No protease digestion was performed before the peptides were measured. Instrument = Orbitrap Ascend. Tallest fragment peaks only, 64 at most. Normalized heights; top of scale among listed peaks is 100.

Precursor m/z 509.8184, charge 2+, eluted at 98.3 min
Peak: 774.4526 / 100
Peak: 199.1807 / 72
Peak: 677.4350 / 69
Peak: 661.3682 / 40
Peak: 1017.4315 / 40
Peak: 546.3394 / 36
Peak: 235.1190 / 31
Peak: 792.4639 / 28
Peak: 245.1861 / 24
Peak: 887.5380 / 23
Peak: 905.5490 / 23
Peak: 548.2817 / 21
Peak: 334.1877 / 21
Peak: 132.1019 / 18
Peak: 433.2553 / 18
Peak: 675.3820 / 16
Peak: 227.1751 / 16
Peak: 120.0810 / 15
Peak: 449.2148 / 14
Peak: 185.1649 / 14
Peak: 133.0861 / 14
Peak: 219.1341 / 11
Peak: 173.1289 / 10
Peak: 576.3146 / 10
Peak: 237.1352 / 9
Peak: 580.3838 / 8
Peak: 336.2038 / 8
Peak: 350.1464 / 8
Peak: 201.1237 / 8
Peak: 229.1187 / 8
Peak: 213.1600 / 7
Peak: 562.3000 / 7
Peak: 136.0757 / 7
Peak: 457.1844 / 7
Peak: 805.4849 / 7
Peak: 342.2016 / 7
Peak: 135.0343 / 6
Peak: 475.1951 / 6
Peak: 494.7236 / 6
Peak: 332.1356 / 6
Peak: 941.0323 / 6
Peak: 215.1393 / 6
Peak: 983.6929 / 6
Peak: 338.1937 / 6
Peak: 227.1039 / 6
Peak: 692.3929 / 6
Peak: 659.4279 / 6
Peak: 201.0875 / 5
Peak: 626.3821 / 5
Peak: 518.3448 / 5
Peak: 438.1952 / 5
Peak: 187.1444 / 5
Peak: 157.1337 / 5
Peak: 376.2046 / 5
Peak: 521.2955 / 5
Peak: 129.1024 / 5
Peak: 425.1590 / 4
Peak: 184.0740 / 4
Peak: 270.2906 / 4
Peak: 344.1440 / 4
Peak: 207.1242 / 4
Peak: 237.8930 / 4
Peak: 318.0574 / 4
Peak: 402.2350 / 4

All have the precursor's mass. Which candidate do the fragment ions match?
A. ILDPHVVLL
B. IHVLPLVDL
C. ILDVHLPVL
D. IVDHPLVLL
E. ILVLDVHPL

A, peptide ILDPHVVLL. Tally of matched b and y ions: 13 for A, 3 for B, 7 for C, 9 for D and 5 for E.

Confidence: 0.99
Peak identities: y1 at 132.1019; int VL-CO at 185.1649; a2 at 199.1807; int LD-CO at 201.1237; int PH-CO at 207.1242; int VL at 213.1600; b2 at 227.1751; int LD at 229.1187; int PH at 235.1190; int HV at 237.1352; y2 at 245.1861; int PHV at 334.1877; int HVV at 336.2038; b6++ at 338.1937; b3 at 342.2016; int DPH at 350.1464; int PHVV at 433.2553; int DPHV at 449.2148; int PHVVL at 546.3394; b5 at 576.3146; y5 at 580.3838; b6 at 675.3820; y6 at 677.4350; b7 at 774.4526; y7 at 792.4639; b8 at 887.5380; y8 at 905.5490